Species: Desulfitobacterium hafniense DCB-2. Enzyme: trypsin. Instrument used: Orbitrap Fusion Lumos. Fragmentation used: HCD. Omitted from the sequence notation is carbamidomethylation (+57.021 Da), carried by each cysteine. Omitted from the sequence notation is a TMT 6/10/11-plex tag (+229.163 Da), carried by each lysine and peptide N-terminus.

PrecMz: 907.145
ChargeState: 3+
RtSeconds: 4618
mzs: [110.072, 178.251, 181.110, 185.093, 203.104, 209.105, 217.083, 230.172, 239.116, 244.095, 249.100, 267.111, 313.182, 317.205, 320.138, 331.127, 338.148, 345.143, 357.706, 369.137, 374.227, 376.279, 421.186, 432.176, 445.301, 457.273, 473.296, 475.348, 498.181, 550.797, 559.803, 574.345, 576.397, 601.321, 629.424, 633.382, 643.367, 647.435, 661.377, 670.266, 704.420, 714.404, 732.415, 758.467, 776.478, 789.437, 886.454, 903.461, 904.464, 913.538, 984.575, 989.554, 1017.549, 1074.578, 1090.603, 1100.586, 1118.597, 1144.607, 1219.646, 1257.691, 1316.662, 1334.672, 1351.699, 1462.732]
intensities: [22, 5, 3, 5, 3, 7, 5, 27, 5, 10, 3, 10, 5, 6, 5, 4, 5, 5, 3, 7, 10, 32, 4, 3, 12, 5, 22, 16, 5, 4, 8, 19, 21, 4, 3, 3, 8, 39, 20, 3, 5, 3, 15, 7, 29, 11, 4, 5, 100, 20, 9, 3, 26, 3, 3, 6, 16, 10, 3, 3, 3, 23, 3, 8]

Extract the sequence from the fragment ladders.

The 3+ precursor ion, m/z 907.145, has neutral mass 2718.413 Da.

Beginning at water plus a proton (19.018), read the y ions from the C-terminus:
y1 376.279: +357.261 = K(+229.16)
y2 475.348: +99.069 = V
y3 576.397: +101.049 = T
y4 647.435: +71.038 = A
y5 776.478: +129.043 = E
y6 913.538: +137.060 = H
y7 984.575: +71.037 = A
y8 1144.607: +160.032 = C(+57.02)
y9 1257.691: +113.084 = L/I
The last y ion falls 1461.73 short of MH+, which corresponds to a stretch that the mass alone does not identify

b ladder (N-terminus first), start = proton (1.007):
b1 317.205: +316.198 = S with the terminal +229.16
b2 374.227: +57.022 = G
b3 473.296: +99.069 = V
b4 574.345: +101.049 = T
b5 661.377: +87.032 = S
b6 732.415: +71.038 = A
b7 789.437: +57.022 = G
b8 904.464: +115.027 = D
b9 1017.549: +113.085 = L/I
b10 1118.597: +101.048 = T
b11 1219.646: +101.049 = T
b12 1334.672: +115.026 = D
b13 1462.732: +128.060 = Q

With a calculated mass of 2718.390 Da, SGVTSAGDLTTDQICAHEATVK is the matched peptide. Telling L from I takes more than these masses.

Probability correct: 99%
Fragment assignments:
ion	m/z
Imm-H	110.072
int(AH-CO)	181.110
int(TT-H2O)	185.093
int(TT)	203.104
int(AH)	209.105
int(TD)	217.083
tag ion	230.172
int(HE-CO)	239.116
int(DQ)	244.095
int(HE-H2O)	249.100
int(HE)	267.111
b1	317.205
int(AHE-H2O)	320.138
int(SAGD)	331.127
int(AHE)	338.148
int(TDQ)	345.143
int(CAH)	369.137
b2	374.227
y1	376.279
a3	445.301
y6 2+	457.273
b3	473.296
y2	475.348
int(CAHE)	498.181
b4	574.345
y3	576.397
y4-H2O	629.424
a5	633.382
b5-H2O	643.367
y4	647.435
b5	661.377
a6	704.420
b6-H2O	714.404
b6	732.415
y5-H2O	758.467
y5	776.478
b7	789.437
b8-H2O	886.454
b8	904.464
y6	913.538
y7	984.575
a9	989.554
b9	1017.549
a10	1090.603
b10-H2O	1100.586
b10	1118.597
y8	1144.607
b11	1219.646
y9	1257.691
b12-H2O	1316.662
b12	1334.672
b13	1462.732